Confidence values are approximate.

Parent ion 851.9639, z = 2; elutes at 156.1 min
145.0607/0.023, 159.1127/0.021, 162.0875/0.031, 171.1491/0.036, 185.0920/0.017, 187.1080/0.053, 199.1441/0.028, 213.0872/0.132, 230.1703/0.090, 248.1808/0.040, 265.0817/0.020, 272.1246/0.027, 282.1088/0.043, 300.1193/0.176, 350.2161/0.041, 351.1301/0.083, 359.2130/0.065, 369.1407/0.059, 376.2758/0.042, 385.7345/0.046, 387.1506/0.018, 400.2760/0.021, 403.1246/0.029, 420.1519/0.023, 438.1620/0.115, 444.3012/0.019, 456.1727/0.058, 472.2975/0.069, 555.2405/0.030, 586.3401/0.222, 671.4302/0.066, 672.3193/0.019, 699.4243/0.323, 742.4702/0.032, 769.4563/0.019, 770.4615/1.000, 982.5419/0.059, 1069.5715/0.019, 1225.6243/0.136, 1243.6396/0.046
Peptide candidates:
1. [+229.1629]-EINLAPDSSSVVVSG (prob. 90%)
Modifications: a TMT 6/10/11-plex tag on the N-terminus
Error: +8.5 ppm
Matched intensity: 79%
Species: Homo sapiens
Observed mass: 1701.913 Da
Termini: one end was not made by the enzyme
Stretches of unproven order: P6-D7, V11-G15
Assigned peaks: 770.4615 = b5, 699.4243 = b4, 586.3401 = b3, 300.1193 = int PDS, 1225.6243 = b10-H2O, 213.0872 = int PD, 230.1703 = tag ion, 472.2975 = b2, 671.4302 = a4, 359.2130 = b1, 982.5419 = b7, 187.1080 = int SV, 1243.6396 = b10, 282.1088 = int PDS-H2O, 171.1491 = int VV-CO, 742.4702 = a5, 199.1441 = int VV, 145.0607 = y2-H2O, 159.1127 = int SV-CO, 444.3012 = a2, 1069.5715 = b8, 387.1506 = int PDSS, 185.0920 = int PD-CO

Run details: The specimen is from Homo sapiens. Recorded for this sample: material: lung tissue; clinical group: never-smoker lung adenocarcinoma without EGFR or ALK alteration; extract: tryptic peptides, high-pH reversed-phase fraction, global proteome; fraction: 12. Protease for the digest: trypsin. These are HCD spectra acquired on Q Exactive.